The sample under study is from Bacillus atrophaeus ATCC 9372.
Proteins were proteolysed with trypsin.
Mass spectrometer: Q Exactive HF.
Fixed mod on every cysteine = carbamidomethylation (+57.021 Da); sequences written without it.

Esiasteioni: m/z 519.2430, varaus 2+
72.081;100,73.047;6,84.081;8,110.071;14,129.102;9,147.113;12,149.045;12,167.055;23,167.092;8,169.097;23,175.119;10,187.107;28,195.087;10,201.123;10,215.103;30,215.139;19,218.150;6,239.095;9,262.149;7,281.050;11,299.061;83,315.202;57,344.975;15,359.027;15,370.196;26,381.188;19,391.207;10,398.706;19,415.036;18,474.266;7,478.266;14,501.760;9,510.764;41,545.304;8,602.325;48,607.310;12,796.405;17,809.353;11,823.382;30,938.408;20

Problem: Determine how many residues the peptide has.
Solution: Peptide length = 9 residues.

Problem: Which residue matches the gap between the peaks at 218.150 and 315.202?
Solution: The step is 97.052; proline (P) has residue mass 97.053 and matches it.

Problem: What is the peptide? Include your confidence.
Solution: VDSEEYPAK [99%]

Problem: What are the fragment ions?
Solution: immonium V (72.081), y3 (315.202), b2 (215.103), y7 (823.382), a2 (187.107), y8 (938.408), y4 (478.266), y5 (607.310), y1 (147.113), y2-NH3 (201.123), y1-H2O (129.102), immonium K-NH3 (84.081), y2 (218.150)
Probably co-isolated: EIGHGALGER/2 at m/z 519.77, with y1 (175.119), y4 (474.266), y5 (545.304), y6 (602.325), y8 (796.405)